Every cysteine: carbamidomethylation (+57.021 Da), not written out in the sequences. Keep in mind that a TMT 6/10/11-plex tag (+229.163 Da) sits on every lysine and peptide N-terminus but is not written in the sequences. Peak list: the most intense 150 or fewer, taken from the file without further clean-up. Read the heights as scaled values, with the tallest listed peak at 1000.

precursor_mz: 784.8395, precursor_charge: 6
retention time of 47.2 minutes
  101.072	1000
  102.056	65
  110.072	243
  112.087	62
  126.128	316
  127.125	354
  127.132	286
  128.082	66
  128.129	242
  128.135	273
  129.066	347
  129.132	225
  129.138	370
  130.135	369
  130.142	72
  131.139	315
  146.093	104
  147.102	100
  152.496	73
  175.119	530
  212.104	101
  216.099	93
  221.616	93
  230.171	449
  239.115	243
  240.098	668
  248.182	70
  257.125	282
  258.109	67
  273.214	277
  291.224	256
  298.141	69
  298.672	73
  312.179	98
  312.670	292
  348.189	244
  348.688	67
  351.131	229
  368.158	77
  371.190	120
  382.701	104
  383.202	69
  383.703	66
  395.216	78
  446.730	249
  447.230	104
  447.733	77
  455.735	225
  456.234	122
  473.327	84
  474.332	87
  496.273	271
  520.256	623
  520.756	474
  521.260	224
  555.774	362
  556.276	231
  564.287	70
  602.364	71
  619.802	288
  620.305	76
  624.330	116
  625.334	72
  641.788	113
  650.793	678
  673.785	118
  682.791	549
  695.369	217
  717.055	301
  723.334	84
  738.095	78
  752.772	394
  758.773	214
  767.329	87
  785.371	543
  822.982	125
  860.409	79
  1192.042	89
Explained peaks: 175.12 [y1 +R] | 312.18 [y2 +H] | 496.27 [b2 +EH] | 624.33 [b3 +Q] | 312.67 [b3^2] | 695.37 [b4 +A] | 348.19 [b4^2] | 455.74 [b6^2 +SQ] | 520.26 [b7^2 +E] | 555.77 [b8^2 +A] | 619.80 [b9^2 +Q] | 395.22 [y3-64] | 382.70 [b5-18^2] | 446.73 [b6-18^2] | 101.07 [immonium Q] | 102.06 [immonium E] | 110.07 [immonium H] | 112.09 [immonium R-17] | 230.17 [tag ion] | 126.13 [tag reporter] | 127.13 [tag reporter] | 127.13 [tag reporter] | 128.13 [tag reporter] | 128.14 [tag reporter] | 129.13 [tag reporter] | 129.14 [tag reporter] | 130.14 [tag reporter] | 130.14 [tag reporter] | 131.14 [tag reporter] | 348.69 [b4^2 M+1] | 383.20 [b5-18^2 M+1] | 383.70 [b5-18^2 M+2] | 447.23 [b6-18^2 M+1] | 447.73 [b6-18^2 M+2] | 456.23 [b6^2 M+1] | 520.76 [b7^2 M+1] | 521.26 [b7^2 M+2] | 556.28 [b8^2 M+1] | 620.31 [b9^2 M+1] | 625.33 [b3 M+1]
Peptide: EHQASQEAQQQQQQQGLS(ph)DQDS(ph)PDEKERS(ph)PEM(ox)HR
Assignment confidence: 0.40
Alternative assignments: EHQAS(ph)QEAQQQQQQQGLSDQDS(ph)PDEKERS(ph)PEM(ox)HR (0.05)
The peaks do not settle the modification site.

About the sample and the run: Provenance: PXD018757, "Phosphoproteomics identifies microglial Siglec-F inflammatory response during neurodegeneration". The sample was taken from Mus musculus. Sample conditions: method: TMT labelled, phosphopeptide enrichment, LC-MS/MS. Proteolytic enzyme: trypsin. Fragmentation type: HCD.